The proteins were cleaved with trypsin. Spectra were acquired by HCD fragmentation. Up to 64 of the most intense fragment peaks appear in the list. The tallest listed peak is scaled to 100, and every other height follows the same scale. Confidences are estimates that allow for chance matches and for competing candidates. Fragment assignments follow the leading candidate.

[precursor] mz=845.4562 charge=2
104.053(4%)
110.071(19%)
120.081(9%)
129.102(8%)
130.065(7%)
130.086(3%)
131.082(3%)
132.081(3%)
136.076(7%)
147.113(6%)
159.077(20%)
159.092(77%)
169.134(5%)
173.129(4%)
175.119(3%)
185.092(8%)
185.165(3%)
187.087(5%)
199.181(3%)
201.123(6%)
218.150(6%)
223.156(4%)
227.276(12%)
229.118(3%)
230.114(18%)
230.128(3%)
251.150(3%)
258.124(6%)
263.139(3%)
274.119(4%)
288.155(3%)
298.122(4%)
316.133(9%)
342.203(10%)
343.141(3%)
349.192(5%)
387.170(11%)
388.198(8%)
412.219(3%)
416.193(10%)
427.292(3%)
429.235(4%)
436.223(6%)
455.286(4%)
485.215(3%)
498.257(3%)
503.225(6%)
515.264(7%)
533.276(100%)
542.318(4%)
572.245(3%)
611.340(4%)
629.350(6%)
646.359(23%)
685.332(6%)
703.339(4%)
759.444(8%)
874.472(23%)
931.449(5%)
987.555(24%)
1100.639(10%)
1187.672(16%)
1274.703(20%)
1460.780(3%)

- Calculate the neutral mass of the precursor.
  The m/z less the proton mass (1.00728), all multiplied by 2, is 1688.898 Da.

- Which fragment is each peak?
    533.276 y(5)
  159.092 Imm-W
  987.555 y(9)
  874.472 y(8)
  646.359 y(6)
  159.077 b(2)
  1274.703 y(12)
  230.114 b(3)
  1187.672 y(11)
  387.170 internal-PSMA
  1100.639 y(10)
  416.193 b(4)
  342.203 internal-LLD
  316.133 internal-PSM
  759.444 y(7)
  185.092 internal-PS
  129.102 y(1)-H2O
  388.198 a(4)
  515.264 y(5)-H2O
  147.113 y(1)
  201.123 y(2)-NH3
  685.332 b(7)-H2O
  218.150 y(2)
  436.223 y(4)
  503.225 b(5)
  258.124 internal-AW
  349.192 y(3)
  931.449 b(9)
  274.119 internal-WS
  298.122 internal-PSM-H2O
  429.235 internal-SLLD
  104.053 Imm-M
  455.286 internal-LLDI
  703.339 b(7)
  131.082 a(2)
  130.086 y(1)-NH3
  229.118 internal-LD
  1460.780 y(13)
  230.128 internal-AW-CO
  485.215 b(5)-H2O
  572.245 b(6)-H2O
  288.155 internal-SSL

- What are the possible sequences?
  TGAWSSLLDIIPSMAK 90%

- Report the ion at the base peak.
  The signal at m/z 533.276 is annotated y(5): the last 5 residues (PSMAK), charge 1+.

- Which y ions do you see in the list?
  y1, y2, y3, y4, y5, y6, y7, y8, y9, y10, y11, y12 and y13.